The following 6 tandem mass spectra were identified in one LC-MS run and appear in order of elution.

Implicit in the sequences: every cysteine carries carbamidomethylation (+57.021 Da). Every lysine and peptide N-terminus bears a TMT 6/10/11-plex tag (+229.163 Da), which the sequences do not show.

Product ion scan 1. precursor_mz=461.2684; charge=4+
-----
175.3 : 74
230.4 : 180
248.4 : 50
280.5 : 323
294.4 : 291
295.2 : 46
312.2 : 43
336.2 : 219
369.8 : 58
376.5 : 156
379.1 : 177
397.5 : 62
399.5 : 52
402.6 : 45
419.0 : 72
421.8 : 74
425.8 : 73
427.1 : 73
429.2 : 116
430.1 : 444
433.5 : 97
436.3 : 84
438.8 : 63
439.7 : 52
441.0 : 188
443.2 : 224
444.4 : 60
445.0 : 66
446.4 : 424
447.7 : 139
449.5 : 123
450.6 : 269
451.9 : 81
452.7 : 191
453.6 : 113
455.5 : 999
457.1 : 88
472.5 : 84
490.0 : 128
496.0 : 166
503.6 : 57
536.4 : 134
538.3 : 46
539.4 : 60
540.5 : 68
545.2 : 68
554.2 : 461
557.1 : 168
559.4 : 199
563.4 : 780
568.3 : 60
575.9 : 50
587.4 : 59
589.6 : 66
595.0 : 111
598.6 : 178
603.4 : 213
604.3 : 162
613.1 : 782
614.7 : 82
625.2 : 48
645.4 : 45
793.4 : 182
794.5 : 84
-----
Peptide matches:
#1 KFRDEATCK 0.95
Molecular formula: C72[13C]12H139N18[15N]3O22S
Calculated mass: 1841.0438 Da
Precursor mass error: +0.4 ppm
Bond coverage: 6 of 8
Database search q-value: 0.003
Fragment assignments:
-----
175.3 : 74 [?]
230.4 : 180 [?]
248.4 : 50 [?]
280.5 : 323 [?]
294.4 : 291 [b1++]
295.2 : 46 [?]
312.2 : 43 [?]
336.2 : 219 [b4+++]
369.8 : 58 [?]
376.5 : 156 [y1]
379.1 : 177 [b5+++]
397.5 : 62 [?]
399.5 : 52 [?]
402.6 : 45 [?]
419.0 : 72 [?]
421.8 : 74 [?]
425.8 : 73 [?]
427.1 : 73 [?]
429.2 : 116 [?]
430.1 : 444 [?]
433.5 : 97 [?]
436.3 : 84 [?]
438.8 : 63 [?]
439.7 : 52 [?]
441.0 : 188 [?]
443.2 : 224 [?]
444.4 : 60 [?]
445.0 : 66 [?]
446.4 : 424 [?]
447.7 : 139 [?]
449.5 : 123 [?]
450.6 : 269 [?]
451.9 : 81 [?]
452.7 : 191 [?]
453.6 : 113 [?]
455.5 : 999 [?]
457.1 : 88 [prec-H2O++++]
472.5 : 84 [?]
490.0 : 128 [?]
496.0 : 166 [?]
503.6 : 57 [b4++]
536.4 : 134 [y2]
538.3 : 46 [?]
539.4 : 60 [?]
540.5 : 68 [?]
545.2 : 68 [?]
554.2 : 461 [?]
557.1 : 168 [?]
559.4 : 199 [?]
563.4 : 780 [?]
568.3 : 60 [?]
575.9 : 50 [?]
587.4 : 59 [b1]
589.6 : 66 [?]
595.0 : 111 [?]
598.6 : 178 [?]
603.4 : 213 [b6++]
604.3 : 162 [?]
613.1 : 782 [?]
614.7 : 82 [?]
625.2 : 48 [?]
645.4 : 45 [?]
793.4 : 182 [?]
794.5 : 84 [?]
-----

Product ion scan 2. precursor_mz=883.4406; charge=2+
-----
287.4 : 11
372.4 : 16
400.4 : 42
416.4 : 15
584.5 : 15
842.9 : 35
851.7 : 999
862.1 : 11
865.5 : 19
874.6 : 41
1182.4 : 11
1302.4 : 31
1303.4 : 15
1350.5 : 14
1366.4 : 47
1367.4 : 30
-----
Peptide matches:
#1 GLPSPYNM[Oxidation]SSAPGSR 0.90
Molecular formula: C72[13C]4H121N20[15N]O25S
Calculated mass: 1764.8668 Da
Precursor mass error: -0.1 ppm
Bond coverage: 3 of 14
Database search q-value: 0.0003
Fragment assignments:
-----
287.4 : 11 [?]
372.4 : 16 [a2]
400.4 : 42 [b2]
416.4 : 15 [y4]
584.5 : 15 [b4]
842.9 : 35 [?]
851.7 : 999 [?]
862.1 : 11 [?]
865.5 : 19 [?]
874.6 : 41 [prec-H2O++]
1182.4 : 11 [?]
1302.4 : 31 [?]
1303.4 : 15 [?]
1350.5 : 14 [?]
1366.4 : 47 [?]
1367.4 : 30 [?]
-----

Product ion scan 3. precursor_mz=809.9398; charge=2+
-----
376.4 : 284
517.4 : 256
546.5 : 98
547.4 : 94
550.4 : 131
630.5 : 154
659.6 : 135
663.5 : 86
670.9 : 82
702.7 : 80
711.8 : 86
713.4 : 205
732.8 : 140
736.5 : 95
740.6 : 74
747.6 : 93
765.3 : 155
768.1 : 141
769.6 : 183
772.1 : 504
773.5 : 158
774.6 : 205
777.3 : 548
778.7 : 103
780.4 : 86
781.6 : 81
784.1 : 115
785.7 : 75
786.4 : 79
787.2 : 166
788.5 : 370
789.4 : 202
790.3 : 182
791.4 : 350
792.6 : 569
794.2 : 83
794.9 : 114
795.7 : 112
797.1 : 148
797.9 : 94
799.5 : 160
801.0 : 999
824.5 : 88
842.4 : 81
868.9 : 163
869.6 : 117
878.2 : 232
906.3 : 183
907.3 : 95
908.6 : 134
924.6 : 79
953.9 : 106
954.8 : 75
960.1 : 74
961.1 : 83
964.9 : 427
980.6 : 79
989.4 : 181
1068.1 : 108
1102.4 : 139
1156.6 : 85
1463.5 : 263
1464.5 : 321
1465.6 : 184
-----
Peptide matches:
#1 GTEIFEYSSK 0.99
Molecular formula: C68[13C]8H117N13[15N]2O23
Calculated mass: 1617.8656 Da
Precursor mass error: -0.3 ppm
Bond coverage: 7 of 9
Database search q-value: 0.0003
Fragment assignments:
-----
376.4 : 284 [y1]
517.4 : 256 [b3]
546.5 : 98 [?]
547.4 : 94 [?]
550.4 : 131 [y3]
630.5 : 154 [b4]
659.6 : 135 [?]
663.5 : 86 [?]
670.9 : 82 [?]
702.7 : 80 [?]
711.8 : 86 [?]
713.4 : 205 [y4]
732.8 : 140 [?]
736.5 : 95 [?]
740.6 : 74 [?]
747.6 : 93 [?]
765.3 : 155 [?]
768.1 : 141 [?]
769.6 : 183 [?]
772.1 : 504 [?]
773.5 : 158 [?]
774.6 : 205 [?]
777.3 : 548 [b5]
778.7 : 103 [?]
780.4 : 86 [?]
781.6 : 81 [?]
784.1 : 115 [?]
785.7 : 75 [?]
786.4 : 79 [?]
787.2 : 166 [?]
788.5 : 370 [?]
789.4 : 202 [?]
790.3 : 182 [?]
791.4 : 350 [?]
792.6 : 569 [?]
794.2 : 83 [?]
794.9 : 114 [?]
795.7 : 112 [?]
797.1 : 148 [?]
797.9 : 94 [?]
799.5 : 160 [?]
801.0 : 999 [prec-H2O++]
824.5 : 88 [y5-H2O]
842.4 : 81 [y5]
868.9 : 163 [?]
869.6 : 117 [?]
878.2 : 232 [?]
906.3 : 183 [b6]
907.3 : 95 [b6 isotope]
908.6 : 134 [?]
924.6 : 79 [?]
953.9 : 106 [?]
954.8 : 75 [?]
960.1 : 74 [?]
961.1 : 83 [?]
964.9 : 427 [?]
980.6 : 79 [?]
989.4 : 181 [y6]
1068.1 : 108 [?]
1102.4 : 139 [y7]
1156.6 : 85 [b8]
1463.5 : 263 [?]
1464.5 : 321 [?]
1465.6 : 184 [?]
-----

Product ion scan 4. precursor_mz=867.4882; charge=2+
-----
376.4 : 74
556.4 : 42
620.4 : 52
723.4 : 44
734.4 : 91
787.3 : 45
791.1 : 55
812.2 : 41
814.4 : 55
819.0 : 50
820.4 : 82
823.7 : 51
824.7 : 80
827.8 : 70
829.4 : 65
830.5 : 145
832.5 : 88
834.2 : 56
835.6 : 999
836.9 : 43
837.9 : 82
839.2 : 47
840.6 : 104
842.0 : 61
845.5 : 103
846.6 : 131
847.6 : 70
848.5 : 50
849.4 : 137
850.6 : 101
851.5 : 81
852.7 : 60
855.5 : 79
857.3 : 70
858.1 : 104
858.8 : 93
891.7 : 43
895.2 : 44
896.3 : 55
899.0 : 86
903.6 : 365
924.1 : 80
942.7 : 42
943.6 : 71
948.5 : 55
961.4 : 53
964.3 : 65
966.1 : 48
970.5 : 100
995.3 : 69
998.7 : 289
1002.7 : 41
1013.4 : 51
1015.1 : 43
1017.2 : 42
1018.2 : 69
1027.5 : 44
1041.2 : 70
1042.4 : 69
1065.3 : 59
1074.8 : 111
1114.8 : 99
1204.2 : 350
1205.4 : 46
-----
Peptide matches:
#1 LLVCDLGNPM[Oxidation]K 0.90
Molecular formula: C70[13C]8H134N16[15N]2O21S2
Calculated mass: 1732.9621 Da
Precursor mass error: -0.2 ppm
Bond coverage: 5 of 10
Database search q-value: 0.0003
Fragment assignments:
-----
376.4 : 74 [y1]
556.4 : 42 [?]
620.4 : 52 [y3]
723.4 : 44 [?]
734.4 : 91 [y4]
787.3 : 45 [?]
791.1 : 55 [?]
812.2 : 41 [?]
814.4 : 55 [?]
819.0 : 50 [?]
820.4 : 82 [?]
823.7 : 51 [?]
824.7 : 80 [?]
827.8 : 70 [?]
829.4 : 65 [?]
830.5 : 145 [b5]
832.5 : 88 [?]
834.2 : 56 [?]
835.6 : 999 [?]
836.9 : 43 [?]
837.9 : 82 [?]
839.2 : 47 [?]
840.6 : 104 [?]
842.0 : 61 [?]
845.5 : 103 [?]
846.6 : 131 [?]
847.6 : 70 [?]
848.5 : 50 [?]
849.4 : 137 [?]
850.6 : 101 [?]
851.5 : 81 [?]
852.7 : 60 [?]
855.5 : 79 [?]
857.3 : 70 [?]
858.1 : 104 [?]
858.8 : 93 [prec-H2O++]
891.7 : 43 [?]
895.2 : 44 [?]
896.3 : 55 [?]
899.0 : 86 [?]
903.6 : 365 [?]
924.1 : 80 [?]
942.7 : 42 [?]
943.6 : 71 [b6]
948.5 : 55 [?]
961.4 : 53 [?]
964.3 : 65 [?]
966.1 : 48 [?]
970.5 : 100 [?]
995.3 : 69 [?]
998.7 : 289 [?]
1002.7 : 41 [y7-NH3]
1013.4 : 51 [?]
1015.1 : 43 [?]
1017.2 : 42 [?]
1018.2 : 69 [?]
1027.5 : 44 [?]
1041.2 : 70 [?]
1042.4 : 69 [?]
1065.3 : 59 [?]
1074.8 : 111 [?]
1114.8 : 99 [b8]
1204.2 : 350 [?]
1205.4 : 46 [?]
-----

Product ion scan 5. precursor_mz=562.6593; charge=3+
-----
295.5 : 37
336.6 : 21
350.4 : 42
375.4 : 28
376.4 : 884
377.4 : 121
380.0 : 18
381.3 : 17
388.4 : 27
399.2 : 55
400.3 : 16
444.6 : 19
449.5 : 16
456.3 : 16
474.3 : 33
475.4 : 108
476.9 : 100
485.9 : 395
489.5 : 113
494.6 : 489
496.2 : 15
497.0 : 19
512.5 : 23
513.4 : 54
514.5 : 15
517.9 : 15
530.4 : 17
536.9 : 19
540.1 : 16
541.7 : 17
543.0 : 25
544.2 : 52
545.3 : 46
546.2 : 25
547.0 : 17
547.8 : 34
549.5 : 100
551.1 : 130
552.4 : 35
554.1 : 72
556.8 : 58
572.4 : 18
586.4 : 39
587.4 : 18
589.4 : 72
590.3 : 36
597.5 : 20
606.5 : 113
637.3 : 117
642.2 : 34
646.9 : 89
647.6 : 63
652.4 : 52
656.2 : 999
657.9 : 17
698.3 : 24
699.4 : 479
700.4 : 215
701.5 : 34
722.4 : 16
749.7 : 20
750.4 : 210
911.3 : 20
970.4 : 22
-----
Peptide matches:
#1 GIWIPDGENVK 0.99
Molecular formula: C72[13C]8H126N16[15N]2O21
Calculated mass: 1684.9554 Da
Precursor mass error: +0.4 ppm
Bond coverage: 6 of 10
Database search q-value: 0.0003
Fragment assignments:
-----
295.5 : 37 [?]
336.6 : 21 [?]
350.4 : 42 [?]
375.4 : 28 [?]
376.4 : 884 [y1]
377.4 : 121 [y1 isotope]
380.0 : 18 [?]
381.3 : 17 [?]
388.4 : 27 [y5++]
399.2 : 55 [?]
400.3 : 16 [?]
444.6 : 19 [?]
449.5 : 16 [?]
456.3 : 16 [?]
474.3 : 33 [?]
475.4 : 108 [y2]
476.9 : 100 [?]
485.9 : 395 [?]
489.5 : 113 [?]
494.6 : 489 [y7++]
496.2 : 15 [?]
497.0 : 19 [?]
512.5 : 23 [?]
513.4 : 54 [?]
514.5 : 15 [?]
517.9 : 15 [?]
530.4 : 17 [?]
536.9 : 19 [?]
540.1 : 16 [?]
541.7 : 17 [?]
543.0 : 25 [?]
544.2 : 52 [?]
545.3 : 46 [?]
546.2 : 25 [?]
547.0 : 17 [?]
547.8 : 34 [?]
549.5 : 100 [b8++]
551.1 : 130 [y8++]
552.4 : 35 [?]
554.1 : 72 [?]
556.8 : 58 [?]
572.4 : 18 [?]
586.4 : 39 [b3]
587.4 : 18 [b3 isotope]
589.4 : 72 [y3]
590.3 : 36 [y3 isotope]
597.5 : 20 [?]
606.5 : 113 [b9++]
637.3 : 117 [?]
642.2 : 34 [?]
646.9 : 89 [b10-H2O++]
647.6 : 63 [?]
652.4 : 52 [?]
656.2 : 999 [b10++]
657.9 : 17 [?]
698.3 : 24 [?]
699.4 : 479 [b4]
700.4 : 215 [?]
701.5 : 34 [?]
722.4 : 16 [?]
749.7 : 20 [?]
750.4 : 210 [?]
911.3 : 20 [?]
970.4 : 22 [?]
-----

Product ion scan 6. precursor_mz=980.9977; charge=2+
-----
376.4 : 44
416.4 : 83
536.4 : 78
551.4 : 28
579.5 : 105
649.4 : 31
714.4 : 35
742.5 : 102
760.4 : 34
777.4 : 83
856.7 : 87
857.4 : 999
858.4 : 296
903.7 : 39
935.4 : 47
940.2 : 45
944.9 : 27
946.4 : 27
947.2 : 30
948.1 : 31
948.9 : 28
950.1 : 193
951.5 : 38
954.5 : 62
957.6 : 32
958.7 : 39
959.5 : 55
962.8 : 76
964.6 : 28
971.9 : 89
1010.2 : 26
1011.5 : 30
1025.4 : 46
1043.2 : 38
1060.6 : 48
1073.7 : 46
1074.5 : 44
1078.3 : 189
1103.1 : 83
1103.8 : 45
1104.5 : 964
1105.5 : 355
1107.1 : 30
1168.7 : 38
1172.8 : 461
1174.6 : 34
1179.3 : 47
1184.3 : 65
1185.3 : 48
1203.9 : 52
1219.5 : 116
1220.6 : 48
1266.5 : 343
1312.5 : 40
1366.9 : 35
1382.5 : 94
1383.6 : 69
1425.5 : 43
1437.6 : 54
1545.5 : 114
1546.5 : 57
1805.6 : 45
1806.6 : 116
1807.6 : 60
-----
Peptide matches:
#1 WYYDPTEQICK 0.99
Molecular formula: C85[13C]8H135N17[15N]2O25S
Calculated mass: 1959.9806 Da
Precursor mass error: +0.1 ppm
Bond coverage: 9 of 10
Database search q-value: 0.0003
Fragment assignments:
-----
376.4 : 44 [y1]
416.4 : 83 [b1]
536.4 : 78 [y2]
551.4 : 28 [a2]
579.5 : 105 [b2]
649.4 : 31 [y3]
714.4 : 35 [a3]
742.5 : 102 [b3]
760.4 : 34 [y4-NH3]
777.4 : 83 [y4]
856.7 : 87 [?]
857.4 : 999 [b4]
858.4 : 296 [b4 isotope]
903.7 : 39 [?]
935.4 : 47 [?]
940.2 : 45 [?]
944.9 : 27 [?]
946.4 : 27 [?]
947.2 : 30 [?]
948.1 : 31 [?]
948.9 : 28 [?]
950.1 : 193 [?]
951.5 : 38 [?]
954.5 : 62 [b5]
957.6 : 32 [?]
958.7 : 39 [?]
959.5 : 55 [?]
962.8 : 76 [?]
964.6 : 28 [?]
971.9 : 89 [prec-H2O++]
1010.2 : 26 [?]
1011.5 : 30 [?]
1025.4 : 46 [?]
1043.2 : 38 [?]
1060.6 : 48 [?]
1073.7 : 46 [?]
1074.5 : 44 [?]
1078.3 : 189 [?]
1103.1 : 83 [?]
1103.8 : 45 [?]
1104.5 : 964 [y7]
1105.5 : 355 [y7 isotope]
1107.1 : 30 [?]
1168.7 : 38 [?]
1172.8 : 461 [?]
1174.6 : 34 [?]
1179.3 : 47 [?]
1184.3 : 65 [b7]
1185.3 : 48 [b7 isotope]
1203.9 : 52 [?]
1219.5 : 116 [y8]
1220.6 : 48 [y8 isotope]
1266.5 : 343 [?]
1312.5 : 40 [b8]
1366.9 : 35 [?]
1382.5 : 94 [y9]
1383.6 : 69 [y9 isotope]
1425.5 : 43 [b9]
1437.6 : 54 [?]
1545.5 : 114 [y10]
1546.5 : 57 [y10 isotope]
1805.6 : 45 [?]
1806.6 : 116 [?]
1807.6 : 60 [?]
-----

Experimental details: Organism(s): Homo sapiens. The study maps how the plasma membrane proteome of placental cytotrophoblasts changes as they fuse into syncytiotrophoblast. It uses peroxidase-catalyzed proximity biotinylation, streptavidin enrichment and quantitative proteomics across differentiation. This supplemental deposit holds a single run. Experimental condition: extract: streptavidin enrichment of proximity-biotinylated plasma membrane proteins. Enzyme: trypsin. Fragmentation by CID; spectra measured on Orbitrap Fusion Lumos. The fragment scans are low resolution (about ±0.5 m/z).